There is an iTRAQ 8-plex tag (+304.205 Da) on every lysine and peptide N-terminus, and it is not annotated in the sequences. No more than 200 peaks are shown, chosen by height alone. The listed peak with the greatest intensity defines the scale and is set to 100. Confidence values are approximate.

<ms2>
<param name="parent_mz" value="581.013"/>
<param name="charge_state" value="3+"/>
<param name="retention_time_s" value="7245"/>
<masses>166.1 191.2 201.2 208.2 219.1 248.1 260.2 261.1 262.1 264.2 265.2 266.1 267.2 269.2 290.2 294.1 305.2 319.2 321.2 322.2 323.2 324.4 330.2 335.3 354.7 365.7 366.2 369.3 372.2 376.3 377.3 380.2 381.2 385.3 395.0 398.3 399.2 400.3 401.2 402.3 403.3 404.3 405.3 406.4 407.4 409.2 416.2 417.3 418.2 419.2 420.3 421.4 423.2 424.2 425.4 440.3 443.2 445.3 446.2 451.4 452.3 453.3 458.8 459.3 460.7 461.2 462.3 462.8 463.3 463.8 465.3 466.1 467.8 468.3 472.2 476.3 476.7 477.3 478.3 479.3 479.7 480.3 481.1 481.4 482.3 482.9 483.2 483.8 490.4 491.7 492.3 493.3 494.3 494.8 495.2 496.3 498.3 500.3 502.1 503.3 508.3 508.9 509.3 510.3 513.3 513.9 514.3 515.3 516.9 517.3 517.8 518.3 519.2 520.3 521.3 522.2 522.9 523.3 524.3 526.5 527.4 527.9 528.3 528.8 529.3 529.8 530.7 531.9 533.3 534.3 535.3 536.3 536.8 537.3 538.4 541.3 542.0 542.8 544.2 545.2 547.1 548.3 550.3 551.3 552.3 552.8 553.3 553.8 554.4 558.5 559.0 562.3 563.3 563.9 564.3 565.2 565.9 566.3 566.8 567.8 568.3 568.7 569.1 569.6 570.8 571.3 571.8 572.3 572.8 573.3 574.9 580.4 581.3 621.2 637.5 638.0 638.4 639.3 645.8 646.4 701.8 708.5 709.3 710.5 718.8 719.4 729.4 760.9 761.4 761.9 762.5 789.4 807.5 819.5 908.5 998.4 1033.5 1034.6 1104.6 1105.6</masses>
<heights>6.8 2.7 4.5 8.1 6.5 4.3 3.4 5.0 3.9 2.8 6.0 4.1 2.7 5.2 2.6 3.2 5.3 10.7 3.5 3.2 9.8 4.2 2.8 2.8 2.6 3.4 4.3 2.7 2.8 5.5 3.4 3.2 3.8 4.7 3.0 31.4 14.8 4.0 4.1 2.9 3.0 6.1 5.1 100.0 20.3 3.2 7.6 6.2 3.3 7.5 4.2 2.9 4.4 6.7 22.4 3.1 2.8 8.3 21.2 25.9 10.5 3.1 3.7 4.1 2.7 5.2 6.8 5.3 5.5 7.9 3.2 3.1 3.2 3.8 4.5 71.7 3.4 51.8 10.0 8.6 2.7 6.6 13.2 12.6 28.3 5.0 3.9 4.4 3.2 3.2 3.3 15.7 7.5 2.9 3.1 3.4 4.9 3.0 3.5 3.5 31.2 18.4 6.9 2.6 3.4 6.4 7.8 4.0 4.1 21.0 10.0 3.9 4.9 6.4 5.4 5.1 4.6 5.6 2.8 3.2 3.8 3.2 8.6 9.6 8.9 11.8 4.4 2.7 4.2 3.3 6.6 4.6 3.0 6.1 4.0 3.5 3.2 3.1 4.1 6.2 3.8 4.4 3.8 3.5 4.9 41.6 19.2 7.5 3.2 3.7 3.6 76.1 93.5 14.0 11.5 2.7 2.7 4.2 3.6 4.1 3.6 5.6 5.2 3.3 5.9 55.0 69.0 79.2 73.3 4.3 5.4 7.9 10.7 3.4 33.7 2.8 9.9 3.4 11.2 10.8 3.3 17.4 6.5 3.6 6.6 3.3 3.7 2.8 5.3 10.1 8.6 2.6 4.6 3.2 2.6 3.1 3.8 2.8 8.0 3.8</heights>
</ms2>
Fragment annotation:
| m/z | ion |
|---|---|
| 451.4 | y1 |
| 637.5 | y2 |
| 319.2 | y2++ |
| 708.5 | y3 |
| 807.5 | y4 |
| 406.4 | b1 |
| 517.3 | b7++ |
| 552.8 | b8++ |
| 645.8 | b9++ |
| 508.3 | b7-H2O++ |
| 562.3 | a3 |
| 407.4 | b1 iso1 |
| 452.3 | y1 iso1 |
| 709.3 | y3 iso1 |
Proposed sequence: TALGWTVAWK - confident
Modifications: only the fixed ones
Elemental formula: C69[13C]14H129N19[15N]2O19
Calculated mass: 1740.0184 Da
Matched intensity: 21%
Neutral mass: 1740.017 Da

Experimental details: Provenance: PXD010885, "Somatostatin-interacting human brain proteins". Material from Homo sapiens was analysed. Sample details: material: brain frontal lobe extract; clinical group: non-dementia postmortem; extract: streptavidin affinity capture eluate with biotinylated somatostatin peptide baits; mixed baits: SST28, SST14, SST14Δ7–10 control. Cleaved with trypsin. Instrument: Orbitrap Fusion ETD; fragmentation: CID. Fragments were measured at unit resolution, so match them within 0.5 m/z.